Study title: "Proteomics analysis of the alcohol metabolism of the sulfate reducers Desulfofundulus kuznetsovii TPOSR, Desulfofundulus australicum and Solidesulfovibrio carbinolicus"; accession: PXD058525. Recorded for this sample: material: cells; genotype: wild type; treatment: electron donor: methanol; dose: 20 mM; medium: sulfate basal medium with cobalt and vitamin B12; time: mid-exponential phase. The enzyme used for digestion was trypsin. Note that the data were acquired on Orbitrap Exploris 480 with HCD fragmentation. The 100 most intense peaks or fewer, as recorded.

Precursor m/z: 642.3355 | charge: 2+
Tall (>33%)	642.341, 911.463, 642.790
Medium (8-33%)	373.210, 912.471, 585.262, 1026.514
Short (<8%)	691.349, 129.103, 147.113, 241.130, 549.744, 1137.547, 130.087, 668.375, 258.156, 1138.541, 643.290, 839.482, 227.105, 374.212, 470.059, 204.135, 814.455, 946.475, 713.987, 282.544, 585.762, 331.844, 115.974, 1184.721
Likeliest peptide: TRPLAEQDPEK
Conf.: fairly confident, 90%
Other possibilities: none
PTMs: none; Chemical formula: C54H90N16O20; Theoretical neutral mass: 1282.6517 Da; Precursor mass error: +3.7 ppm; Matched intensity: 42%; Precursor neutral mass: 1282.656 Da; Order not fixed by the main ion series: T1-R2, P3-E6, Q7-D8, P9-E10
Peaks accounted for: 911.46 b8 | 373.21 y3 | 912.47 b8 isotope | 1026.51 y9 | 129.10 y1-H2O | 147.11 y1 | 241.13 b2-NH3 | 1137.55 b10 | 130.09 y1-NH3 | 668.38 b6 | 258.16 b2 | 1138.54 b10 isotope | 227.11 internal-PE | 374.21 y3 isotope